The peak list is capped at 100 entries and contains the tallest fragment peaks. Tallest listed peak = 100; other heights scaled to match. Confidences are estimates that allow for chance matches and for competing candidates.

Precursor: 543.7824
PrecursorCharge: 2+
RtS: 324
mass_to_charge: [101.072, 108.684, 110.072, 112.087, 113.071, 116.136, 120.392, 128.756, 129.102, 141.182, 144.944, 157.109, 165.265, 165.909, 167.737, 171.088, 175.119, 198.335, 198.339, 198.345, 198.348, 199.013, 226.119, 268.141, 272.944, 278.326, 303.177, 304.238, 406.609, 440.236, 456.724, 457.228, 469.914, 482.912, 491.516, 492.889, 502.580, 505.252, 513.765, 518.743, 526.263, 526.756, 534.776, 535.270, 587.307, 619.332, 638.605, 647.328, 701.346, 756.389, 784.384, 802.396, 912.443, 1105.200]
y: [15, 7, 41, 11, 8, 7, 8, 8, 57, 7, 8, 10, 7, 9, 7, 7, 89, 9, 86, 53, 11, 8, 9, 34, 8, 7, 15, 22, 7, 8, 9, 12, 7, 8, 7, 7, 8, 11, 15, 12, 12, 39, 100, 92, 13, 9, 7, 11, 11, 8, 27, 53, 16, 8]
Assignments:
175.119,y1 +R
303.177,y2 +Q
440.236,y3 +H
587.307,y4 +F
701.346,y5 +N
802.396,y6 +T
647.328,b5
784.384,b6 +H
912.443,b7 +Q
456.724,b7^2
157.109,y1-H2O
268.141,b2-NH3
101.072,a1
619.332,a5
756.389,a6
534.776,p-H2O^2
535.270,p-NH3^2
110.072,immonium H
112.087,immonium R-NH3
Possible sequences:
- QRTNFHQR: 99%
PTMs: none
Protein match: Vacuolar protein sorting-associated protein 26A (VPS26A, O75436)
Position in protein: 305-312
Order taken from the database: Q1-R2

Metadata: This sample is of Homo sapiens origin. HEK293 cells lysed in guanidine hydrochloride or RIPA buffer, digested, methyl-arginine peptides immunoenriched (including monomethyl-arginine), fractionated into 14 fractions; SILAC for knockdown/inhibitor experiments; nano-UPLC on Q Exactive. Recorded for this sample: strain: HEK293; material: cells; fraction: 02. The digestion used trypsin. The experiment used HCD for fragmentation.